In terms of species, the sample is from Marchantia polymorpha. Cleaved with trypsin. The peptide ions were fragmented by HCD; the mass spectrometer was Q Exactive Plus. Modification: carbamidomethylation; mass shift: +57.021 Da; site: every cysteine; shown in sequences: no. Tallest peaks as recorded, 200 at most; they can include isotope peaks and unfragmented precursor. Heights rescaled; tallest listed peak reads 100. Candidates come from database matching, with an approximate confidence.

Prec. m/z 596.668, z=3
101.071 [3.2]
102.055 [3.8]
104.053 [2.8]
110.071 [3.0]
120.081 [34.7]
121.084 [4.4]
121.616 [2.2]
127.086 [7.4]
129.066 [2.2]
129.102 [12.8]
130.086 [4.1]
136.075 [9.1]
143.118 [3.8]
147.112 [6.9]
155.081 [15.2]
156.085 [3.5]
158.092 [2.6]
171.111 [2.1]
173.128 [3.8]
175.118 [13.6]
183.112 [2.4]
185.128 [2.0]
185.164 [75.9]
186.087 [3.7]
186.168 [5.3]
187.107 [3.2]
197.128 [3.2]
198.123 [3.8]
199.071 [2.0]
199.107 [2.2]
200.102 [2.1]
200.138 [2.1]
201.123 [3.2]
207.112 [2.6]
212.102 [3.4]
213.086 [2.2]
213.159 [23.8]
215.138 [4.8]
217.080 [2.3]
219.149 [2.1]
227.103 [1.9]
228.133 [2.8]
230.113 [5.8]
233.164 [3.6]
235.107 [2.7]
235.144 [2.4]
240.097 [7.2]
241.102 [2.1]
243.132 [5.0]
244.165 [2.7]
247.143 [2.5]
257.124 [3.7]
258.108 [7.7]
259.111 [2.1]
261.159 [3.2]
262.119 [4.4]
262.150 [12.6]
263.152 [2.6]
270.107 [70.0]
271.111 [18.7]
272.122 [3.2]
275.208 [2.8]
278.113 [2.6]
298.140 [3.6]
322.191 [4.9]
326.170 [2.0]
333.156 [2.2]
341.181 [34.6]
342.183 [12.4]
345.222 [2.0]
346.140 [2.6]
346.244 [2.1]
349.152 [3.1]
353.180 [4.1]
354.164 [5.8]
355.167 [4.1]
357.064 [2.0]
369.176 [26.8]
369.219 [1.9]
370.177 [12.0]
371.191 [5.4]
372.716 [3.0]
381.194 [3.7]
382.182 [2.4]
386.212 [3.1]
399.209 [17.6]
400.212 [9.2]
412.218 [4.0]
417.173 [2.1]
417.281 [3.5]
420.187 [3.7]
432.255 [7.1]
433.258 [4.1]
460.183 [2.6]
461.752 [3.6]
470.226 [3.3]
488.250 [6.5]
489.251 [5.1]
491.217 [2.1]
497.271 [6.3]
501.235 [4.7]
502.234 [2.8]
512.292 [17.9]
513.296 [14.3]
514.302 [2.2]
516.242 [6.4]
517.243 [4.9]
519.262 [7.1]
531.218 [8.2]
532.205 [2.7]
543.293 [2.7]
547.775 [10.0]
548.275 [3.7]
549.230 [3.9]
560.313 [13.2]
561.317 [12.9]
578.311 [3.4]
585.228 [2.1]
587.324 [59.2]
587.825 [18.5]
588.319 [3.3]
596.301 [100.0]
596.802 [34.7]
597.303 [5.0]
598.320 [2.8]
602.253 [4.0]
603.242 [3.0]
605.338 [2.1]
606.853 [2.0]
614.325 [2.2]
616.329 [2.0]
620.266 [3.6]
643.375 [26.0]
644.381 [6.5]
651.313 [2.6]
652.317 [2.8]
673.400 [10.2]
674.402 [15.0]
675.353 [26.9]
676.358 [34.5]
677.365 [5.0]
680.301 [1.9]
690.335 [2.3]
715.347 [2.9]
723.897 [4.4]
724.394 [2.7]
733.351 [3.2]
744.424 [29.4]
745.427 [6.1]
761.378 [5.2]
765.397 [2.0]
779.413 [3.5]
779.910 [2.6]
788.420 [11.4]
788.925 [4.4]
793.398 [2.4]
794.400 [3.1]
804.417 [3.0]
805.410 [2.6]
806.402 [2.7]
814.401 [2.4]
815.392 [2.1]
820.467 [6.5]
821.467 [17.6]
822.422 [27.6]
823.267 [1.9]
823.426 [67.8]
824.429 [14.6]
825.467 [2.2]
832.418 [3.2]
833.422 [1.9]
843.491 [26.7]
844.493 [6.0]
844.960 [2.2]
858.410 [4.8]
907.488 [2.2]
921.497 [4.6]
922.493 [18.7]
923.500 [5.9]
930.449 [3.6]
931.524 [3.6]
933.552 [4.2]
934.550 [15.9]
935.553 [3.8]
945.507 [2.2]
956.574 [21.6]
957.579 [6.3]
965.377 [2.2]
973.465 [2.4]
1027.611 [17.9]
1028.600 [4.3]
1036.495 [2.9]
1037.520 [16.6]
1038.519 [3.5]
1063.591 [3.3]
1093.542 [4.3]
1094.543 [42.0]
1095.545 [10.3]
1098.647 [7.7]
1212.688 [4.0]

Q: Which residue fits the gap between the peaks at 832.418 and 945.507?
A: Peak-to-peak difference 113.089; matches leucine or isoleucine (L/I), residue mass 113.084.

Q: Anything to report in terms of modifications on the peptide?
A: None to report.

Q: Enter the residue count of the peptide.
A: 17 residues.

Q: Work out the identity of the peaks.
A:
y1 +K: 147.11
y2 +K: 275.21
y3 +A: 346.24
y4 +A: 417.28
y6 +PE: 643.38
y6++: 322.19
y7 +T: 744.42
y7++: 372.72
y8 +V: 843.49
y9 +L: 956.57
y10 +A: 1027.61
y11 +A: 1098.65
y12 +N: 1212.69
y12++: 606.85
y14++ +SF: 723.90
y15++ +E: 788.42
y16++ +I: 844.96
b2 +VI: 213.16
b7: 761.38
b8 +A: 832.42
b9 +L: 945.51
y1-H2O: 129.10
y1-NH3: 130.09
y15-H2O++: 779.41
b8-H2O: 814.40
b8-NH3: 815.39
a2: 185.16
a8: 804.42
internal NAA: 257.12
internal EAA: 272.12
internal PEA: 298.14
internal FNA: 333.16
internal SFN: 349.15
internal PEAA: 369.18
internal SFNA: 420.19
internal PEAAK: 497.27
imm E: 102.06
imm F: 120.08
imm F iso1: 121.08
a2 iso1: 186.17
internal PEAA iso1: 370.18
y6 iso1: 644.38
y14++ iso1: 724.39
y7 iso1: 745.43
y15-H2O++ iso1: 779.91
y15++ iso1: 788.93
b8 iso1: 833.42
y8 iso1: 844.49
y9 iso1: 957.58

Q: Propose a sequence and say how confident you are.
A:
  VIESFNAALVTPEAAKK (confidence 99%)
Probably co-isolated: QELFIQSGLR [z=2] - y1 175.12, b2 258.11, y3 345.22, b3 371.19, y4 432.26, y5 560.31, y6 673.40, y7 820.47, y8 933.55